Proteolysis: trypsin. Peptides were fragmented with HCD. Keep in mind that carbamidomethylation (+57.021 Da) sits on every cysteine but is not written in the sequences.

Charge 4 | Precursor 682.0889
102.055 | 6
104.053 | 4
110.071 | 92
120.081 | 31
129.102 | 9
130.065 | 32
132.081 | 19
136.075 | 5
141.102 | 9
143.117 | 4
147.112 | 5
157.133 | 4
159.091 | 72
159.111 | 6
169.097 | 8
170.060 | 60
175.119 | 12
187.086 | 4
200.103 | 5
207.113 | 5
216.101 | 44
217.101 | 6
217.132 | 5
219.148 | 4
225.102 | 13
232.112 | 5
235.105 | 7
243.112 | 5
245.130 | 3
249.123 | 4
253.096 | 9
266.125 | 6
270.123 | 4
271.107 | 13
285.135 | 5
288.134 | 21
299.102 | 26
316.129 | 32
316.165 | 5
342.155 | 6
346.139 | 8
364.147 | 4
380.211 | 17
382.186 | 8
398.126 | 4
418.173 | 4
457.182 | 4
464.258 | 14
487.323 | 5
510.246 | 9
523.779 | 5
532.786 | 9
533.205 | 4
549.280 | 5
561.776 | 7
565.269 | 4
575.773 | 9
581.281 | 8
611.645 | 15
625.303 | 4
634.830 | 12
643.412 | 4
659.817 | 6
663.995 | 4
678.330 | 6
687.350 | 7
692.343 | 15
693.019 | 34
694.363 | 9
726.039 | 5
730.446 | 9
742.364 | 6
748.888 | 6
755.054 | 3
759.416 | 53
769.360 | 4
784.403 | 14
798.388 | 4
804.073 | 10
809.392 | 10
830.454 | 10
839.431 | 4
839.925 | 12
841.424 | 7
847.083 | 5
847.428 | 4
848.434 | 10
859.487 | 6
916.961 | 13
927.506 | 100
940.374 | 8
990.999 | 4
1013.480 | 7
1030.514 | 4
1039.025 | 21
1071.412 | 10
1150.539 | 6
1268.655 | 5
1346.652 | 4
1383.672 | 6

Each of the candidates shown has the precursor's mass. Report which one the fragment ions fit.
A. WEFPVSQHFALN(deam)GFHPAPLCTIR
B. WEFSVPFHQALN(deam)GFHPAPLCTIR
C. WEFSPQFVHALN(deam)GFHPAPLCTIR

Option B: WEFSVPFHQALN(deam)GFHPAPLCTIR. The number of matched b and y ions is 18 for A, 24 for B and 19 for C.

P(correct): 0.99
Assignments:
175.119 → y(1) +R
549.280 → y(4) +CTI
759.416 → y(6) +PL
380.211 → y(6) 2+
830.454 → y(7) +A
927.506 → y(8) +P
464.258 → y(8) 2+
532.786 → y(9) 2+ +H
1268.655 → y(11) +GF
634.830 → y(11) 2+
1383.672 → y(12) +N(deam)
692.343 → y(12) 2+
748.888 → y(13) 2+ +L
784.403 → y(14) 2+ +A
848.434 → y(15) 2+ +Q
916.961 → y(16) 2+ +H
611.645 → y(16) 3+
1039.025 → y(18) 2+ +PF
693.019 → y(18) 3+
726.039 → y(19) 3+ +V
755.054 → y(20) 3+ +S
804.073 → y(21) 3+ +F
847.083 → y(22) 3+ +E
316.129 → b(2) +WE
523.779 → y(9)-H2O 2+
839.431 → y(15)-H2O 2+
839.925 → y(15)-NH3 2+
1030.514 → y(18)-NH3 2+
288.134 → a(2)
141.102 → int PA-CO
169.097 → int PA
200.103 → int QA
217.132 → int PF-CO
245.130 → int PF
266.125 → int HQ
285.135 → int FH
342.155 → int GFH
346.139 → int EFS-H2O
364.147 → int EFS
382.186 → int PFH
457.182 → int N(deam)GFH
510.246 → int PFHQ
581.281 → int PFHQA
694.363 → int PFHQAL
102.055 → E immonium
110.071 → H immonium
120.081 → F immonium
159.091 → W immonium